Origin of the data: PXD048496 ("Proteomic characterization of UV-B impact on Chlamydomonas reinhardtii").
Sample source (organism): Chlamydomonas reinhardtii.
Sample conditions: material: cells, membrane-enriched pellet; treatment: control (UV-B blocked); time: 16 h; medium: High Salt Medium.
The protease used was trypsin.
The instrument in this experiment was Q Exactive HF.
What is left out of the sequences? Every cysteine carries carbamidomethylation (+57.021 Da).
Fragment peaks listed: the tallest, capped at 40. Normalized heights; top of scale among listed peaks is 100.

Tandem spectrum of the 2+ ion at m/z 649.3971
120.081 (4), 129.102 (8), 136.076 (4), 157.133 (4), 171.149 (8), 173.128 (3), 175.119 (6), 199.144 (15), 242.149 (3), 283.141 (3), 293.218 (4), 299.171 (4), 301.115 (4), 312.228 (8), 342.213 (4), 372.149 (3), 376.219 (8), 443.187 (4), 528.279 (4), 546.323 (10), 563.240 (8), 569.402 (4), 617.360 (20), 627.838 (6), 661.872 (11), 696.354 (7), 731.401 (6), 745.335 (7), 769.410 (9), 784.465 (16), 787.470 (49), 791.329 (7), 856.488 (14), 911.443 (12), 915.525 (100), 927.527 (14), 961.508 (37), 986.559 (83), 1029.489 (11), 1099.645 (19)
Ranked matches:
1. VVIAGAGLAGLSAAK	0.99
Chemical formula: C58H104N16O17
Calculated mass: 1296.7765 Da
Precursor mass error: +2.4 ppm
Cleavages seen: 7 of 14
Species: Chlamydomonas reinhardtii
Neutral mass: 1296.780 Da
Order not shown by the fragments: G5-A6, G7-L8, G10-L11, S12-K15
Peak labels: 129.102 y1-H2O+, 171.149 a2+, 199.144 b2+, 242.149 int(IAG), 299.171 int(GAGL), 312.228 b3+, 376.219 y4+, 546.323 y6+, 617.360 y7+, 787.470 y9+, 915.525 y11+, 986.559 y12+, 1099.645 y13+